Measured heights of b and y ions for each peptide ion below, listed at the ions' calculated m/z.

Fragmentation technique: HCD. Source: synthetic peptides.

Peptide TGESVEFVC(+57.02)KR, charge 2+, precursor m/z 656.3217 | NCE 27
159.076 182 b2
175.119 124 y1
288.119 256 b3
303.214 41 y2
355.194 7 y5²⁺
375.151 177 b4
419.716 44 y6²⁺
463.245 256 y3
469.250 68 y7²⁺
474.219 76 b5
512.766 439 y8²⁺
562.313 271 y4
577.287 301 y9²⁺
603.262 76 b6
605.798 280 y10²⁺
709.381 584 y5
750.330 38 b7
838.424 999 y6
849.399 33 b8
937.492 276 y7
1024.524 338 y8
1137.525 6 b10
1153.567 42 y9
1210.589 6 y10

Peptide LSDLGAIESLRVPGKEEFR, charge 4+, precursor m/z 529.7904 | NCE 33
175.119 52 y1
201.123 523 b2
226.119 11 y3²⁺
316.150 199 b3
322.187 119 y2
431.725 71 y7²⁺
439.914 19 y11³⁺
451.230 32 y3
481.259 9 y8²⁺
482.928 23 y12³⁺
486.256 21 b5
520.623 133 y13³⁺
544.302 68 y14³⁺
557.293 33 b6
559.309 44 y9²⁺
563.309 178 y15³⁺
580.273 43 y4
601.004 102 y16³⁺
615.851 75 y10²⁺
639.346 45 y17³⁺
659.367 389 y11²⁺
668.357 46 y18³⁺
723.889 865 y12²⁺
765.389 30 y6
780.431 533 y13²⁺
815.949 211 y14²⁺
844.460 999 y15²⁺
862.442 78 y7
901.002 108 y16²⁺
958.515 15 y17²⁺
961.510 14 y8

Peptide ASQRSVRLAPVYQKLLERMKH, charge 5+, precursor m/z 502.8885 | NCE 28
156.077 999 y1
159.076 11 b2
286.160 15 y4²⁺
323.858 58 b9³⁺
352.211 11 y8³⁺
393.222 12 b7²⁺
407.224 38 y6²⁺
449.252 60 y10³⁺
463.766 119 y7²⁺
482.275 28 y11³⁺
485.283 479 b9²⁺
527.813 218 y8²⁺
533.809 31 b10²⁺
538.305 16 y13³⁺
566.665 42 b15³⁺
583.344 775 b11²⁺
591.842 109 y9²⁺
664.875 304 b12²⁺
673.374 107 y10²⁺
728.905 128 b13²⁺
792.952 31 b14²⁺
813.440 31 y6
926.524 26 y7

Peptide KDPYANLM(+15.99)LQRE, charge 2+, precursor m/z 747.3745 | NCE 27
148.060 9 y1
244.129 334 b2
304.162 75 y2
341.182 22 b3
432.220 58 y3
504.245 53 b4
545.304 86 y4
575.282 61 b5
577.287 24 y9²⁺
625.814 999 y10²⁺
673.848 76 b11²⁺
683.327 149 y11²⁺
689.325 17 b6
692.340 101 y5
802.409 24 b7
805.424 71 y6
919.467 140 y7
949.445 10 b8
990.504 173 y8
1062.529 9 b9
1153.567 65 y9
1190.587 9 b10
1250.620 312 y10
1365.647 55 y11

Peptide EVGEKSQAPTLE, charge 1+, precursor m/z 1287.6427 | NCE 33
148.060 46 y1
229.118 243 b2
261.145 185 y2
286.140 299 b3
362.192 74 y3
415.182 325 b4
459.245 999 y4
530.282 384 y5
543.277 262 b5
630.309 601 b6
658.341 24 y6
745.373 40 y7
758.368 561 b7
829.405 932 b8
873.468 239 y8
926.458 41 b9
1002.510 24 y9
1027.505 51 b10
1059.532 123 y10
1140.589 133 b11
1158.600 34 y11

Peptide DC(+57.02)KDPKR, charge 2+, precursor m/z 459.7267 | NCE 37
175.119 504 y1
276.065 96 b2
400.267 999 y3
402.213 143 y6²⁺
404.160 46 b3
515.294 253 y4
519.187 36 b4
643.389 174 y5

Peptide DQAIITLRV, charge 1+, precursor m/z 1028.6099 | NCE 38
244.093 584 b2
274.187 42 y2
315.130 999 b3
387.271 33 y3
428.214 295 b4
488.319 39 y4
541.298 51 b5
601.403 23 y5
642.346 31 b6
714.487 16 y6
911.531 44 b8
913.583 317 y8

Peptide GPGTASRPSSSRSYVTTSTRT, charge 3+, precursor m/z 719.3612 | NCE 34
120.066 163 y1
155.081 538 b2
212.103 260 b3
276.167 90 y2
313.151 186 b4
384.188 81 b5
464.246 105 y4
565.294 253 y5
571.289 416 b12²⁺
627.321 319 b7
629.823 105 y11²⁺
666.342 550 y6
696.337 124 b14²⁺
745.871 145 b15²⁺
765.381 999 y14²⁺
796.395 107 b16²⁺
846.919 270 b17²⁺
890.435 267 b18²⁺
928.473 230 y8
940.958 128 b19²⁺
1015.505 483 y9

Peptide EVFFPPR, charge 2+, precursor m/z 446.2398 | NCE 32
175.119 227 y1
229.118 183 b2
258.650 21 y4²⁺
272.172 92 y2
369.224 999 y3
376.187 29 b3
516.293 377 y4
663.361 640 y5
762.430 7 y6